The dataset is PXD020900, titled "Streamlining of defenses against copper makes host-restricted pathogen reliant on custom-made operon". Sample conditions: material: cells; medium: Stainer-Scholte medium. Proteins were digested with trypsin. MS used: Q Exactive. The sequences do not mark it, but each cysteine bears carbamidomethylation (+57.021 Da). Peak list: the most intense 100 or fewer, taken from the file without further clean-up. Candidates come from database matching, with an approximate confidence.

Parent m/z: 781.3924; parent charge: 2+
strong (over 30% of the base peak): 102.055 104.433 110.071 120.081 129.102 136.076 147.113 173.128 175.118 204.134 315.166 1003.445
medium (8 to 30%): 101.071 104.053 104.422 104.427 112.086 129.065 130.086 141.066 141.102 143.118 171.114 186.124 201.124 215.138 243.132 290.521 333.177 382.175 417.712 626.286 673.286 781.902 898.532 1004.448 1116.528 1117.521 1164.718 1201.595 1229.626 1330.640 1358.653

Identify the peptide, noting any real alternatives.
- QDRPETFELIEGK - 99%

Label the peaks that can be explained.
129.102 y1-H2O; 204.134 y2; 120.081 Imm-F; 1003.445 b8; 147.113 y1; 315.166 y3-H2O; 102.055 Imm-E; 130.086 y1-NH3; 1116.528 b9; 333.177 y3; 1004.448 b8 iso1; 1358.653 b11; 101.071 a1; 186.124 y2-H2O; 1229.626 b10; 1117.521 b9 iso1; 626.286 b5; 112.086 Imm-R-NH3

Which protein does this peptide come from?
Lipopolysaccharide export system protein LptA (lptA, A0ABR4RLK4), residues 104 to 116.

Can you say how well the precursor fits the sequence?
The calculated m/z comes out at 781.3965, for an error of -5.2 ppm.

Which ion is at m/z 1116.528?
You are looking at b9 at m/z 1116.528, which corresponds to the first 9 residues (QDRPETFEL), charge 1+.